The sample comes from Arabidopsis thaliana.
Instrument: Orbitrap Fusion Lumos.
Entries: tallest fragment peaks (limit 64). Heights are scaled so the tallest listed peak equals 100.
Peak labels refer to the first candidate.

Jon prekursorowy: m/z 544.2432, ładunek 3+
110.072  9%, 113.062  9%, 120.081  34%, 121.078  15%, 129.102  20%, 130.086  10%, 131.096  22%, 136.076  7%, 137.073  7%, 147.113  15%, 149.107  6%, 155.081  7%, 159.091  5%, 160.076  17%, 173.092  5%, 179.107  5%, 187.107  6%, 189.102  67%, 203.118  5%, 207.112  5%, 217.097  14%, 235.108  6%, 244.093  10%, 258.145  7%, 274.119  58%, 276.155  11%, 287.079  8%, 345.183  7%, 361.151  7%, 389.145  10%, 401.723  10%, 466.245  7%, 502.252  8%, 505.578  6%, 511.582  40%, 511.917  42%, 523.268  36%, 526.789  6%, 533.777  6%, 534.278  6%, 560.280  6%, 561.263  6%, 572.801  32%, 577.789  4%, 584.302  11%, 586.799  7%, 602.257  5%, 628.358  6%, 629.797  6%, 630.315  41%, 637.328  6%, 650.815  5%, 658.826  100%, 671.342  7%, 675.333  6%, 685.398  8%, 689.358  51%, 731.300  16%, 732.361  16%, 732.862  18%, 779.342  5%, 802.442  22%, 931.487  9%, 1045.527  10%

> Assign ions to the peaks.
y1 (147.113) | y2 (276.155) | y6 (689.358) | y6^2 (345.183) | y7 (802.442) | y7^2 (401.723) | y8 (931.487) | y8^2 (466.245) | y9 (1045.527) | y9^2 (523.268) | y10^2 (572.801) | y11^2 (630.315) | y12^2 (658.826) | y13^2 (732.361) | y1-H2O (129.102) | y1-NH3 (130.086) | y2-H2O (258.145) | y6-H2O (671.342) | b2-H3PO4 (217.097) | b3-H3PO4 (274.119) | b4-H3PO4 (389.145) | b6-H3PO4 (602.257) | b7-H3PO4 (731.300) | a2 (287.079) | precursor-H3PO4^3 (511.582) | internal NE (244.093) | immonium F (120.081) | precursor-H3PO4^3+i (511.917) | y13^2+i (732.862)

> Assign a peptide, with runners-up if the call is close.
S[+79.9663]FGDVNEIGAREEK [near certain]